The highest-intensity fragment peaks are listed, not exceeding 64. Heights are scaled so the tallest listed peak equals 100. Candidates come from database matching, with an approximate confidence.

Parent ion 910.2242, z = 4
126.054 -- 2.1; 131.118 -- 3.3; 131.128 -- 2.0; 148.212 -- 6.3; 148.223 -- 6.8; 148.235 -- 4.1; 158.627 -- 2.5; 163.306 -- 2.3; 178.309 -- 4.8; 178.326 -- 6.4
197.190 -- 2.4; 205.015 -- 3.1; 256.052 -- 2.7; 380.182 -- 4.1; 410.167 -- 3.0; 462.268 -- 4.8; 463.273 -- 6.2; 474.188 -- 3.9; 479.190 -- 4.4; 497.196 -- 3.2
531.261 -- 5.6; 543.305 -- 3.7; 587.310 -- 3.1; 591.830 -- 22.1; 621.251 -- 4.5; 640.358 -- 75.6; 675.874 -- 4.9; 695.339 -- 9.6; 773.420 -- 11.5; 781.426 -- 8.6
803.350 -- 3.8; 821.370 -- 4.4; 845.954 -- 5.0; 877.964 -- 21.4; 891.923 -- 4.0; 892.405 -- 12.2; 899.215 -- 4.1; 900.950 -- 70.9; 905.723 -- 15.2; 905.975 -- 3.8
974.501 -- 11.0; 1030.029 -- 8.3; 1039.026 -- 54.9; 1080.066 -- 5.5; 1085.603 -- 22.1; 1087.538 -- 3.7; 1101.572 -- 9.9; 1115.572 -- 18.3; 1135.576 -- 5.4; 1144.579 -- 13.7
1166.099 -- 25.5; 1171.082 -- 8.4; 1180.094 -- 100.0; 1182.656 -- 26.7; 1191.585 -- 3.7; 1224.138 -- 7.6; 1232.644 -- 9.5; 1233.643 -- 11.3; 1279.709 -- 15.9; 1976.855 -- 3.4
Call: EPPVRQPAASSAPFVRPSSDPNAPPPSKPPTMSLK (highly likely, 90%)
Modified residues: none
Chemical formula: C161H257N45O49S
Precursor error: -1.3 ppm
Share of listed intensity explained: 61%
Cleavages seen: 9 of 34
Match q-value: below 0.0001
Specificity: one end was not made by the enzyme
Order taken from the database: P2-A12, P13-R16, P17-D20, P21-N22, P26-K28, P29-K35
Assignments: 543.305 [y10(2+)], 587.310 [b12-H2O(2+)], 591.830 [y11(2+)], 640.358 [y12(2+)], 675.874 [y13(2+)], 773.420 [y7], 781.426 [y15(2+)], 845.954 [b16(2+)], 877.964 [y34(4+)], 905.723 [p-H2O(4+)], 905.975 [p-NH3(4+)], 974.501 [y19(2+)], 1030.029 [b20-H2O(2+)], 1039.026 [b20(2+)], 1085.603 [y10], 1135.576 [b22-H2O(2+)], 1144.579 [b22(2+)], 1171.082 [b23-H2O(2+)], 1180.094 [b23(2+)], 1182.656 [y11], 1224.138 [y23(2+)], 1279.709 [y12]

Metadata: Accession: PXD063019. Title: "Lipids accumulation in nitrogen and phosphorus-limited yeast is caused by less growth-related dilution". Species listed for the study: Yarrowia lipolytica and Rhodotorula toruloides. The sample: strain: IFO0880; material: cells; method: label-free data-dependent acquisition, Orbitrap Fusion Lumos. Enzymatic digestion was performed using trypsin. Acquired with HCD fragmentation.